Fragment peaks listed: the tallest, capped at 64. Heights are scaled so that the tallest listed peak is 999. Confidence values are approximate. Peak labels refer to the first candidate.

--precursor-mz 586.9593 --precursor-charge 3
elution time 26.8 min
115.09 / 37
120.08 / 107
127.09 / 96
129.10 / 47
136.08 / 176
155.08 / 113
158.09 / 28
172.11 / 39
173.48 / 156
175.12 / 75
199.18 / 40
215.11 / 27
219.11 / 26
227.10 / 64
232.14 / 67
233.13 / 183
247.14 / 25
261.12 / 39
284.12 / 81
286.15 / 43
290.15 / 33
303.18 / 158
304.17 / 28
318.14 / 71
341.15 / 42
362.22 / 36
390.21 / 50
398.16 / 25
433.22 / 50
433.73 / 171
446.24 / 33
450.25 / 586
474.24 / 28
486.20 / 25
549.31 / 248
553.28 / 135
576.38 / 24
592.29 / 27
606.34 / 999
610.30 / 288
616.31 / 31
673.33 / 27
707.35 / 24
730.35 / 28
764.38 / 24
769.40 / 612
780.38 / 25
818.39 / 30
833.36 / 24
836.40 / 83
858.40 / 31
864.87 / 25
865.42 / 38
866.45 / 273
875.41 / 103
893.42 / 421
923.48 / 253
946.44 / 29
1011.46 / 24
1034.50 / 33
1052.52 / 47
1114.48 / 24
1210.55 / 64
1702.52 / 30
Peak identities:
imm(F) 120.08
int. GP-CO 127.09
imm(Y) 136.08
int. GP 155.08
y1-NH3 158.09
y1 175.12
y2-NH3 215.11
int. PE 227.10
y2 232.14
int. PY-CO 233.13
int. VF 247.14
int. PY 261.12
int. GPE 284.12
y3-NH3 286.15
y3 303.18
int. YGP 318.14
int. GPEG 341.15
a2 362.22
b2 390.21
y4-NH3 433.22
y8++ 433.73
y4 450.25
y5 549.31
b3 553.28
b4-H2O 592.29
y6 606.34
b4 610.30
b5 707.35
b13++ 764.38
y7 769.40
b6-H2O 818.39
b6 836.40
a7 865.42
y8 866.45
b7-H2O 875.41
b7 893.42
y9 923.48
y10-H2O 1034.50
y10 1052.52
b10 1210.55
Suggested sequence: K(gg)FYGPEGPYGVFAGR (prob. 99%)
Chemical formula: C83H115N21O22; Precursor mass error: +2.0 ppm; Intensity explained: 88%; Bonds covered: 13 of 14; Protein: Membrane-associated progesterone receptor component 1 (Pgrmc1, O55022); Neutral mass: 1757.856 Da; Residues the ladder does not order: K1-F2

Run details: The biological source of the sample is Mus musculus. Experimental condition: material: liver tissue; health: normal tissue. The digesting enzyme was trypsin. Instrument: Orbitrap Fusion; fragmentation: HCD.